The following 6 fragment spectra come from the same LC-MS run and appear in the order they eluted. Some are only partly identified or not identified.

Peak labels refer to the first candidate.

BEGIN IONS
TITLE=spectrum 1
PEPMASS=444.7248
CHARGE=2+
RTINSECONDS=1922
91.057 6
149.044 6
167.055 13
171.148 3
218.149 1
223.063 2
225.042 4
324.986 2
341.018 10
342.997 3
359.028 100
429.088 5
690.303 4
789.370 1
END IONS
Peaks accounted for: a2 171.15, y7 690.30, y8 789.37
Call: VVGNDAGEK (0.90)

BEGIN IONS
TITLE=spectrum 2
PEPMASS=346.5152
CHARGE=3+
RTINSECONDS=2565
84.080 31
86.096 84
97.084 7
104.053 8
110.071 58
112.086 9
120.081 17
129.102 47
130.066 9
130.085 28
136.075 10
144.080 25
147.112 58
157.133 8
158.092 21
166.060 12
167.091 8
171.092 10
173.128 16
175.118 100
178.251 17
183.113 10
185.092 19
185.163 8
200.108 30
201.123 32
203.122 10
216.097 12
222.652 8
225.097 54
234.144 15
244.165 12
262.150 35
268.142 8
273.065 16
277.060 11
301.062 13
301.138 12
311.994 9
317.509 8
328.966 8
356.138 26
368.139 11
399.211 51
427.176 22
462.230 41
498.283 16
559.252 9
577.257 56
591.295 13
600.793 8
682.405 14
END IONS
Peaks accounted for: L/I immonium 86.10, M immonium 104.05, H immonium 110.07, R-NH3 immonium 112.09, y1-NH3 158.09, y1 175.12, y3^2 200.11, b2 225.10, y2 262.15, b3 356.14, y3 399.21, b4 427.18, y4 498.28, y6 682.41
Call: SHMALVHSR (0.99)

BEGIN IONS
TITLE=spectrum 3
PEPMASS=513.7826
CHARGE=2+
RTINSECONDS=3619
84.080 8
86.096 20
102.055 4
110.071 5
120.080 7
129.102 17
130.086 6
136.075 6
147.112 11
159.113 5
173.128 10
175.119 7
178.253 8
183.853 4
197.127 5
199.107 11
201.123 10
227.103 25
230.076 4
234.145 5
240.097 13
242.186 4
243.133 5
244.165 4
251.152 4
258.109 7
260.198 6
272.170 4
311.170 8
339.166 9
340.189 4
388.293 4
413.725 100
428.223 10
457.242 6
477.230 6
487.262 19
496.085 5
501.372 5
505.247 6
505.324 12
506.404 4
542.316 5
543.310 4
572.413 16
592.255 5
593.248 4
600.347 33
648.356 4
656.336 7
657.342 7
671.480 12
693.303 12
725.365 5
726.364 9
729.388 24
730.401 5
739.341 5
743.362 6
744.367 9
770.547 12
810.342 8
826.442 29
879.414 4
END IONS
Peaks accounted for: L/I immonium 86.10, E immonium 102.06, a2 173.13, y1 175.12, internal PE-CO 199.11, b2 201.12, internal PE 227.10, internal EI 243.13, y2 272.17, internal PEI 340.19, y7^2 413.73, y8^2 457.24, y4 487.26, y5 600.35, y6 729.39, y7 826.44
Call: LSPEITNPR (0.99)
Apparently also in the isolation window: RDGVLDSVTDQDSK, charge 3, m/z 512.25; its peaks: y1 147.11, y2 234.15, b4 428.22, y4 477.23, y5 592.26, b6 656.34, y6 693.30

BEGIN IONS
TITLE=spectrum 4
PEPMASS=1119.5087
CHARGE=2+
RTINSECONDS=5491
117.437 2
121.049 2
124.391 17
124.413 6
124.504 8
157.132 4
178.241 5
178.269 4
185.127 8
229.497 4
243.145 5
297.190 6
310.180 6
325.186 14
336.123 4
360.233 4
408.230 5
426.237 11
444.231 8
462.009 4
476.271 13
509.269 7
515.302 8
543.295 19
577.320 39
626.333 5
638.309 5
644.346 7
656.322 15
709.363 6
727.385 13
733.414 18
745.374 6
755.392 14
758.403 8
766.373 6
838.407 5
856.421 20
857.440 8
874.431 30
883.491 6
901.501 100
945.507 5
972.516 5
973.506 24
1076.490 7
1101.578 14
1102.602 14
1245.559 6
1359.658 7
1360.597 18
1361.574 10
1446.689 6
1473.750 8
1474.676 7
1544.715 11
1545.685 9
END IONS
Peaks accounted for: y2 310.18, b3 336.12, y6 758.40, y7-NH3 856.42, y11 1245.56, y12 1360.60, y14 1544.72
Call: GYDSTGIAIDGDEADSTFIYK (0.90)

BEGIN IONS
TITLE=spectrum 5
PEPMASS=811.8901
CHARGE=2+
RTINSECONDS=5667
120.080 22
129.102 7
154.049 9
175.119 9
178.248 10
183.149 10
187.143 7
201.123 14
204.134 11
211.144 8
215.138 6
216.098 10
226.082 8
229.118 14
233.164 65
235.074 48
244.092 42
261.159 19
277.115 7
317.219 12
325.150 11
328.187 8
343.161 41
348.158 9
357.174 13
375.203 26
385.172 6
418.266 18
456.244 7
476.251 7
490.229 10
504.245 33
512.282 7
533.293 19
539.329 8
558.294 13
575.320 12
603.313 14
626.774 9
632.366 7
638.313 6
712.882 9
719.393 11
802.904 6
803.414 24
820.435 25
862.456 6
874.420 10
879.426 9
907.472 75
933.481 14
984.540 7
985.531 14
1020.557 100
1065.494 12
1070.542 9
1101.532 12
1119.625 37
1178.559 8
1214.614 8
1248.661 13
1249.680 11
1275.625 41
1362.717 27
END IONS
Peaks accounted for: y1-H2O 129.10, b2 235.07, b3 348.16, b5 558.29, y12^2 638.31, y8 879.43, y10 1065.49, y11 1178.56, y12 1275.63
Call: SM[Oxidation]IPLADMLNADTSK (0.90)
Apparently also in the isolation window: FINEVLSTSVDTLGK, charge 2, m/z 811.94; its peaks: y2 204.13, b2 261.16, y3 317.22, b3 375.20, y4 418.27, b4 504.25, y5 533.29, b5 603.31, y7 719.39, y8 820.44, y9 907.47, y10 1020.56, y11 1119.63, y12 1248.66, y13 1362.72

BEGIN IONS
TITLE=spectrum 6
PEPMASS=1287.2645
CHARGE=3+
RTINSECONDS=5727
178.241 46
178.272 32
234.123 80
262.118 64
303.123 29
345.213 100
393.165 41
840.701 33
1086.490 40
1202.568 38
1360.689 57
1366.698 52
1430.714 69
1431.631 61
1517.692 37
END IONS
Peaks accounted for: a2 234.12, b2 262.12, y3 345.21, b3 393.17, y14 1517.69
Call: NFMGNSFETISSTGSNAAIIHYSPPVENSSM[Oxidation]IDPTK (0.55) or another sequence or form (0.45)

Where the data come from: Yeast (Saccharomyces cerevisiae) strains expressing HA-tagged Tom40 or a Tom40-18 variant were compared with a pdr5-deletion strain carrying the empty p426-ADH vector, four replicates each. The design likely probes proteins associated with the mitochondrial outer membrane translocase Tom40. Sample details: organism: Saccharomyces cerevisiae. Proteins were cut into peptides with trypsin. Dissociation method: HCD.